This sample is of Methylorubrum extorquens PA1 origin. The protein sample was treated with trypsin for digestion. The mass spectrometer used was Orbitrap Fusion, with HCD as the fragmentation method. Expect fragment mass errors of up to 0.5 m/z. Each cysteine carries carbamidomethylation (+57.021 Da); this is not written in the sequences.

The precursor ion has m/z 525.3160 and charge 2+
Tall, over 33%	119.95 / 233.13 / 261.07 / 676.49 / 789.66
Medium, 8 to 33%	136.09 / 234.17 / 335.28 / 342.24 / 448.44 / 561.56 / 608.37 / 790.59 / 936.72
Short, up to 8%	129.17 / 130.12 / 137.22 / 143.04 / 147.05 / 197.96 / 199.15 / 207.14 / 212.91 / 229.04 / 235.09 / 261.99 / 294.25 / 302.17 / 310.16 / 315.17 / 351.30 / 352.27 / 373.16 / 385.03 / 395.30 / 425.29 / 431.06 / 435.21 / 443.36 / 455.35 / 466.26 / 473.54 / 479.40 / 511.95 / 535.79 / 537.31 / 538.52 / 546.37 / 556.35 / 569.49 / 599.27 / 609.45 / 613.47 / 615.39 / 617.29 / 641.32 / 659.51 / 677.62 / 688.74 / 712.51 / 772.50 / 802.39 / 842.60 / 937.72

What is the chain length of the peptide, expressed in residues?
A total of 9 residues.

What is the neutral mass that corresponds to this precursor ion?
Using (m/z − 1.00728) × 2, the mass is 1048.617 Da.

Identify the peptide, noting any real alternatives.
LFLDILTSK [0.99]

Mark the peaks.
119.95 imm(F), 129.17 y1-H2O+, 233.13 a2+, 261.07 b2+, 335.28 y3+, 448.44 y4+, 561.56 y5+, 659.51 y6-NH3+, 676.49 y6+, 677.62 y6+ 13C, 772.50 y7-NH3+, 789.66 y7+, 790.59 y7+ 13C, 936.72 y8+, 937.72 y8+ 13C

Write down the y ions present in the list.
y3, y4, y5, y6, y7 and y8.